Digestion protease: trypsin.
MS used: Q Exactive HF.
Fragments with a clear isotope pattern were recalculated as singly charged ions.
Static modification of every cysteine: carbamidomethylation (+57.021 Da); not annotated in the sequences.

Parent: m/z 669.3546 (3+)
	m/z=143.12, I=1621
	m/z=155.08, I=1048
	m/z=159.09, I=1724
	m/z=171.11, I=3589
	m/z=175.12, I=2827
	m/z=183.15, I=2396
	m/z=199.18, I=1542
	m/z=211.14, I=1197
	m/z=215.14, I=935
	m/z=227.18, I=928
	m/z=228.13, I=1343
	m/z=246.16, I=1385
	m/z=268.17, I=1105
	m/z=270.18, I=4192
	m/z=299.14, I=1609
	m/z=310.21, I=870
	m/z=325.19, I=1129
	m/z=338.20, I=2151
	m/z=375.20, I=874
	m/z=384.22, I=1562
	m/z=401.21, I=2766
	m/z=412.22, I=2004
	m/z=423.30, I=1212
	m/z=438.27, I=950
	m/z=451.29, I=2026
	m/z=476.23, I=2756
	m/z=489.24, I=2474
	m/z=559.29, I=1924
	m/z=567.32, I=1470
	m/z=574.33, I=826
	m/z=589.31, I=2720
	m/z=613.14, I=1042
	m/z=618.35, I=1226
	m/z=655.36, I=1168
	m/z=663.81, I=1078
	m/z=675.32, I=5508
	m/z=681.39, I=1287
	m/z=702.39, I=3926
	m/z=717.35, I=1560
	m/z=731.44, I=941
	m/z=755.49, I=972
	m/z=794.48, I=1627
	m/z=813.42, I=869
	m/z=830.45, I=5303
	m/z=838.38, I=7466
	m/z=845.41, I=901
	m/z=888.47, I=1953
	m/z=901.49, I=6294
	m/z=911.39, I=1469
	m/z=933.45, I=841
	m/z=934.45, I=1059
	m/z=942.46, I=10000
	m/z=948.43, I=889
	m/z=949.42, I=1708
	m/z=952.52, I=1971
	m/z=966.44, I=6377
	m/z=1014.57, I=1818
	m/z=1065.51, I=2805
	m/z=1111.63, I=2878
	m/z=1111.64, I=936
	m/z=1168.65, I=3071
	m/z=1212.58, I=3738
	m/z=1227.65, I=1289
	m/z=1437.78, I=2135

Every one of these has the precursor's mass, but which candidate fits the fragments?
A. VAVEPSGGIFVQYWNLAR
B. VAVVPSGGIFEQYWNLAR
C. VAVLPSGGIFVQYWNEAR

C fits best. For the b and y ions, the match counts are 5 for A, 4 for B and 13 for C.

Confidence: 99%
Fragment annotation:
175.12 y(1)
246.16 y(2)
375.20 y(3)
489.24 y(4)
675.32 y(5)
838.38 y(6)
966.44 y(7)
1065.51 y(8)
1212.58 y(9)
171.11 b(2)
270.18 b(3)
681.39 b(8)
794.48 b(9)
948.43 y(7)-H2O
949.42 y(7)-NH3
143.12 a(2)
228.13 internal-GGI
299.14 internal-PSGG
310.21 internal-VLP
412.22 internal-PSGGI
559.29 internal-PSGGIF
159.09 imm. W